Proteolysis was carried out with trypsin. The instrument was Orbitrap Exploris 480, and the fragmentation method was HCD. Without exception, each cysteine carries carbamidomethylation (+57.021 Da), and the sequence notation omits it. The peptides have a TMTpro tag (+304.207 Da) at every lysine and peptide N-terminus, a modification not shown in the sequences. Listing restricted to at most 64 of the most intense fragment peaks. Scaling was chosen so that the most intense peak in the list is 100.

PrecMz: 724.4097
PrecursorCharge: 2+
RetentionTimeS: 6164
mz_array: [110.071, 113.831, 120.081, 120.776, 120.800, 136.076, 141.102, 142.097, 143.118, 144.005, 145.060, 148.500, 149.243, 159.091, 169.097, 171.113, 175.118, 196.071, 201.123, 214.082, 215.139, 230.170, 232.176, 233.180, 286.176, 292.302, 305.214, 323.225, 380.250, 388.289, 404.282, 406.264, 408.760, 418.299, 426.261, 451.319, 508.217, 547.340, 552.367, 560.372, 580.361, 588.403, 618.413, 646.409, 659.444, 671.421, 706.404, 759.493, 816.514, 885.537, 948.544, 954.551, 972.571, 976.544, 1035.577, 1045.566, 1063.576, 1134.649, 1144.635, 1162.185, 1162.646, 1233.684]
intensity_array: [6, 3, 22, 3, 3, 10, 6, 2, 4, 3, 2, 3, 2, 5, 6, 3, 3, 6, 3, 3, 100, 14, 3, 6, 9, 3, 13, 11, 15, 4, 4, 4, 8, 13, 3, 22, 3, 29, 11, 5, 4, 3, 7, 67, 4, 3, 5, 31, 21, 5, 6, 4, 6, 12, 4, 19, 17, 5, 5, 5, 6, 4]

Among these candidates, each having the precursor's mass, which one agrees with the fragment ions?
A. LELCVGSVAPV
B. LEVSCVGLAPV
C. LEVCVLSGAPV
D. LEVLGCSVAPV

D - LEVLGCSVAPV. A count of matched b and y ions gives 8 for A, 7 for B, 7 for C and 11 for D.

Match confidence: 99%
Matched peaks: 215.139: y2, 286.176: y3, 418.299: b1, 547.340: b2, 646.409: b3, 759.493: b4, 816.514: b5, 976.544: b6, 1063.576: b7, 1162.646: b8, 1233.684: b9, 1045.566: b7-H2O, 1144.635: b8-H2O, 618.413: a3, 948.544: a6, 1035.577: a7, 1134.649: a8, 141.102: internal AP-CO, 143.118: internal LG-CO, 169.097: internal AP, 171.113: internal LG, 305.214: tag ion